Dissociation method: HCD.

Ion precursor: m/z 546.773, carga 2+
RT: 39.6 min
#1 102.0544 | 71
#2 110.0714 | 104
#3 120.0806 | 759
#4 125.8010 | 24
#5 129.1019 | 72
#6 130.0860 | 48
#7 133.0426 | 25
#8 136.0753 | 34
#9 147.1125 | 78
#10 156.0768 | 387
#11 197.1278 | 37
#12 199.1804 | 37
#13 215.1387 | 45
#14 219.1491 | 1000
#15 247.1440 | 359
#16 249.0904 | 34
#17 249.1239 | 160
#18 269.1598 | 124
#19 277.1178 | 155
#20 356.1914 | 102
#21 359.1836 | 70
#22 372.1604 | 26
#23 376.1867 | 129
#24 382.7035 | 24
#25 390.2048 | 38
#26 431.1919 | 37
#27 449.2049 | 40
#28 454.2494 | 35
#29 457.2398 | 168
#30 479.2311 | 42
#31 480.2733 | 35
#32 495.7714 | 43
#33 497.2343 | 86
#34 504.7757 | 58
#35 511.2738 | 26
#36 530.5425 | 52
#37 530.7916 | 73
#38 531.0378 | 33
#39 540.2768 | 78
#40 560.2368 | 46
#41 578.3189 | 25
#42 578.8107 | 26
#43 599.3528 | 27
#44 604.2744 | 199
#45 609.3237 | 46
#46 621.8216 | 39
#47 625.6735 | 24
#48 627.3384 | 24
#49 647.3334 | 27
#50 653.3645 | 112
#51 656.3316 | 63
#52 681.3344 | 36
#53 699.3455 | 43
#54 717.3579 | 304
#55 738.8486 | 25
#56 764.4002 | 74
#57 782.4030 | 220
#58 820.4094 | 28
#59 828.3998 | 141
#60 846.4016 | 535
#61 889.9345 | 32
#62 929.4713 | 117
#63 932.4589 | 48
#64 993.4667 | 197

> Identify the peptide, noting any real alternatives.
VFELM[Oxidation]TSLH - 0.99

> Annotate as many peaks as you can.
102.0544 -> imm E, 110.0714 -> imm H, 120.0806 -> imm F, 156.0768 -> y(1), 219.1491 -> a(2), 247.1440 -> b(2), 249.0904 -> int M[Oxidation]T, 249.1239 -> int FE-CO, 269.1598 -> y(2), 277.1178 -> int FE, 356.1914 -> y(3), 359.1836 -> y(6)++, 376.1867 -> b(3), 390.2048 -> int FEL, 449.2049 -> int LM[Oxidation]TS, 457.2398 -> y(4), 497.2343 -> y(8)++, 540.2768 -> y(5)-CH4SO, 604.2744 -> y(5), 653.3645 -> y(6)-CH4SO, 699.3455 -> y(6)-H2O, 717.3579 -> y(6), 782.4030 -> y(7)-CH4SO, 828.3998 -> y(7)-H2O, 846.4016 -> y(7), 929.4713 -> y(8)-CH4SO, 993.4667 -> y(8)